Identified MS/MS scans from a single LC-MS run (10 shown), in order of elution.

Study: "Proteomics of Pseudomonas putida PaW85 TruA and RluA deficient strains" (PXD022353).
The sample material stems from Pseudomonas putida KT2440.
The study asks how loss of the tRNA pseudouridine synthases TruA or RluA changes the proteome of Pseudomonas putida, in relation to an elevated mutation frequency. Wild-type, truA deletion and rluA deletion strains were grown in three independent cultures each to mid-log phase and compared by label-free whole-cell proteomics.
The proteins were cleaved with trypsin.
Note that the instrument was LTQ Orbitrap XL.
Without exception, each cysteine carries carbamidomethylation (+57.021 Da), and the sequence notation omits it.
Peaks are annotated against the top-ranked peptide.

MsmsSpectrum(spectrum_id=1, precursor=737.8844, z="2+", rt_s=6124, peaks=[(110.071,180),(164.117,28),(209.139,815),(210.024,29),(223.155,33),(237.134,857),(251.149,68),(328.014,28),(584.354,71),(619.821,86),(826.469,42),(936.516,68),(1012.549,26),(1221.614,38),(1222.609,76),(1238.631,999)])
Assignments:
mz,ion
110.071,imm(H)
209.139,a2
237.134,b2
584.354,y6
619.821,y12++
826.469,y8
1012.549,y10
1221.614,y12-NH3
1238.631,y12
Sequence: HVPEADIEPAALGR (confidence 0.90)
Calculated monoisotopic mass: 1473.7576 Da
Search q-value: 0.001
Taxon: Pseudomonas putida
Residues the ladder does not order: H1-V2, P3-E4, A5-D6, I7-E8, P9-R14

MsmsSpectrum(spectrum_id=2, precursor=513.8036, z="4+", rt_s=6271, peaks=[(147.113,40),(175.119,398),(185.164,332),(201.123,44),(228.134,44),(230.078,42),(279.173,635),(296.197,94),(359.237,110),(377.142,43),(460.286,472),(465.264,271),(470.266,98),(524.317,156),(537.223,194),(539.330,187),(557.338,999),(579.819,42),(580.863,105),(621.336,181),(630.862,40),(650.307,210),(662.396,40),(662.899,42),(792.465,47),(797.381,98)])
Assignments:
mz,ion
175.119,y1
185.164,a2
228.134,int(NI)
279.173,y5++
359.237,y3
460.286,y4
524.317,b9++
539.330,y5-H2O
557.338,y5
580.863,b10++
662.396,b11++
662.899,b11++ isotope
Sequence: IVDKHKVNILYTAPTAIR (confidence 0.90)
Calculated monoisotopic mass: 2051.1891 Da
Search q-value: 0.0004
Taxon: Pseudomonas putida
Residues the ladder does not order: I1-I9, T12-A13, A16-I17
Likely co-fragmented peptide: NDFIMCAR (2+, m/z 513.73): b2 230.078, b3 377.142, y4 537.223, y5 650.307, y6 797.381

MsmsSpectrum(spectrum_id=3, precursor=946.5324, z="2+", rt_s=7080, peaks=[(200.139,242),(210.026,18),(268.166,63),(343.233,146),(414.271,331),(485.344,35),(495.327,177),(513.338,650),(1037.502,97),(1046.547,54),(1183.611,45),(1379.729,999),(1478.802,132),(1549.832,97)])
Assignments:
mz,ion
200.139,int(AK)
268.166,b3-H2O
343.233,y3
414.271,b4
485.344,a5
495.327,b5-H2O
513.338,b5
1046.547,y9
1183.611,y10
1379.729,y12
1478.802,b13
1549.832,b14
Sequence: LTAKVPVHFINEEAPVK (confidence 0.90)
Calculated monoisotopic mass: 1891.0567 Da
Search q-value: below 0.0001
Taxon: Pseudomonas putida
Residues the ladder does not order: L1-K4, P6-V7, F9-E13, P15-K17

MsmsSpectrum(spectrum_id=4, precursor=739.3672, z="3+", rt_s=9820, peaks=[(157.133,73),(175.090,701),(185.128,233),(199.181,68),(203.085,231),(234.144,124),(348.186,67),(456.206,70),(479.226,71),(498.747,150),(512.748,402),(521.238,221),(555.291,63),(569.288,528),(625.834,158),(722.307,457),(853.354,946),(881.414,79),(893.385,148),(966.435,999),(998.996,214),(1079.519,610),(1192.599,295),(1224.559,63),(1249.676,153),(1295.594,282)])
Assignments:
mz,ion
175.090,a2
203.085,b2
234.144,y2
348.186,y3
456.206,b8++
479.226,y4
512.748,b9++
569.288,b10++
625.834,b11++
722.307,y6
853.354,y7
893.385,b8-H2O
966.435,y8
998.996,y17-NH3++
1079.519,y9
1192.599,y10
Sequence: AMQEEGKHLLIIMNEMNSK (confidence 0.99)
Calculated monoisotopic mass: 2215.0799 Da
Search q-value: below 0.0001
Taxon: Pseudomonas putida
Residues the ladder does not order: A1-M2, Q3-H8, N14-E15, S18-K19
Likely co-fragmented peptide: LAADDLNFVMQDK (2+, m/z 740.36): b2 185.128, y4 521.238, y7 881.414, y10 1224.559, y11 1295.594

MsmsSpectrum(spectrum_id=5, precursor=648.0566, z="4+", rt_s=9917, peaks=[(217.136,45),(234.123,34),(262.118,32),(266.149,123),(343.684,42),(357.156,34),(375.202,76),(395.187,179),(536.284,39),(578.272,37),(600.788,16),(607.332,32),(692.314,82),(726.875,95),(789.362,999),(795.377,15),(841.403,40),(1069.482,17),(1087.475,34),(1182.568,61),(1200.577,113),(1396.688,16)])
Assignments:
mz,ion
217.136,a2
357.156,int(PVC)
395.187,y7++
578.272,y5
600.788,b11++
692.314,y6
789.362,y7
795.377,y14++
1069.482,b10-H2O
1087.475,b10
1182.568,b11-H2O
1200.577,b11
1396.688,b13
Sequence: IMDYPTHAASLPVCMIPNCAATR (confidence 0.90)
Calculated monoisotopic mass: 2588.2008 Da
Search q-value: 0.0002
Taxon: Pseudomonas putida
Residues the ladder does not order: I1-A9, P12-V13, C14-I16, C19-R23

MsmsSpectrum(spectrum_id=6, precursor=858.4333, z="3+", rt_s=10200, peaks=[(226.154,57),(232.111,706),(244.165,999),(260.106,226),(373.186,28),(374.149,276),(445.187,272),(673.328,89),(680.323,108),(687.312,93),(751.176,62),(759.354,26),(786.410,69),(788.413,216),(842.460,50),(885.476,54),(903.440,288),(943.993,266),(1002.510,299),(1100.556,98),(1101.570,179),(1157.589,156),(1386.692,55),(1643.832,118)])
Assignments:
mz,ion
226.154,y2-H2O
232.111,a2
244.165,y2
260.106,b2
373.186,int(PFQ)
374.149,b3
445.187,b4
673.328,int(PFQKGD)
680.323,b12++
687.312,b6
788.413,y8
903.440,y9
943.993,y18++
1002.510,y10
1101.570,y11
1157.589,y22++
Sequence: CVNALEPFQKGDIVVDGTSIADPK (confidence 0.90)
Calculated monoisotopic mass: 2572.2843 Da
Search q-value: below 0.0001
Taxon: Pseudomonas putida
Residues the ladder does not order: C1-V2, L5-E6, P7-D12, G17-D22, P23-K24

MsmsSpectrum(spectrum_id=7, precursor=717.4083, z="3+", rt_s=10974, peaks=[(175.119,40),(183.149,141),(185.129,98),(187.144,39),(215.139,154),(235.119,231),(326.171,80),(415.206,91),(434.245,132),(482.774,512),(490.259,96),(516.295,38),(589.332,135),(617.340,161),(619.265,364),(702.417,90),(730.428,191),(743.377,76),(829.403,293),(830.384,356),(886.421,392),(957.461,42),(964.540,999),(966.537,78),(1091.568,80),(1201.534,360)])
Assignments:
mz,ion
175.119,y1
185.129,b2
187.144,int(LT-CO)
215.139,int(LT)
235.119,int(PH)
434.245,y7++
482.774,y8++
516.295,y4
617.340,y5
730.428,y6
964.540,y8
Sequence: LAAGKDIGLTFVPHLTPMIR (confidence 0.90)
Calculated monoisotopic mass: 2149.2082 Da
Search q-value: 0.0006
Taxon: Pseudomonas putida
Residues the ladder does not order: L1-A2, A3-V12, P17-I19

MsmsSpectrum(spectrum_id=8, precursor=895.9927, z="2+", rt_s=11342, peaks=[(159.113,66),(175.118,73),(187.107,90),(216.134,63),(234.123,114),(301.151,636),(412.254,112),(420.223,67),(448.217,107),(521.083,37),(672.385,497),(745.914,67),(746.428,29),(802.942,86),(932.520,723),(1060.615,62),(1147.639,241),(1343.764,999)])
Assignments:
mz,ion
159.113,a2
175.118,y1
187.107,b2
216.134,int(SK)
301.151,b3
412.254,int(PVSK)
420.223,a4
448.217,b4
672.385,y12++
745.914,y13++
802.942,y14++
932.520,y8
1060.615,y9
1147.639,y10
1343.764,y12
Sequence: SVNFPVSKPELSALFR (confidence 0.90)
Calculated monoisotopic mass: 1789.9727 Da
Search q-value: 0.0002
Taxon: Pseudomonas putida
Residues the ladder does not order: S1-V2, P5-V6, P9-F15

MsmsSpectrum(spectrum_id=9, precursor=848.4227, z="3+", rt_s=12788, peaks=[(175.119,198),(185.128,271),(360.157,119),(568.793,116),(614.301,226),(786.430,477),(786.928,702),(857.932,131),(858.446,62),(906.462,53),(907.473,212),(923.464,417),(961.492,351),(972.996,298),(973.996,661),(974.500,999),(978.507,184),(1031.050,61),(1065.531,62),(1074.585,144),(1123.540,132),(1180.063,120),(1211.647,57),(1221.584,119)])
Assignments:
mz,ion
175.119,y1
185.128,b2
857.932,y14++
923.464,y15++
961.492,y8
972.996,y16++
1065.531,y18++
1074.585,y9
1180.063,y20++
1211.647,y10
Sequence: AINDGQVMFIDQHLSETVEQLR (confidence 0.90)
Calculated monoisotopic mass: 2542.2486 Da
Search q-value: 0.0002
Taxon: Pseudomonas putida
Residues the ladder does not order: A1-I2, N3-D4, G5-Q6, F9-Q12, S15-L21

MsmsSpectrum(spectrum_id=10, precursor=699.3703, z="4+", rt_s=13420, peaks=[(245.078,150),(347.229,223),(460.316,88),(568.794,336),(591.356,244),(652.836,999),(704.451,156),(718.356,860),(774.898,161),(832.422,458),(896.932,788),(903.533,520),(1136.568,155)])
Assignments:
mz,ion
245.078,int(DE)
347.229,y3
460.316,y4
568.794,b10++
591.356,y5
652.836,b12++
704.451,y6
718.356,b13++
774.898,b14++
832.422,b15++
896.932,b16++
903.533,y8
1136.568,b10
Sequence: RLTQANLHSDPAMIDEVAQLMITVK (confidence 0.90)
Calculated monoisotopic mass: 2793.4517 Da
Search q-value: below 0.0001
Taxon: Pseudomonas putida
Residues the ladder does not order: R1-D10, P11-A12, A18-Q19, T23-K25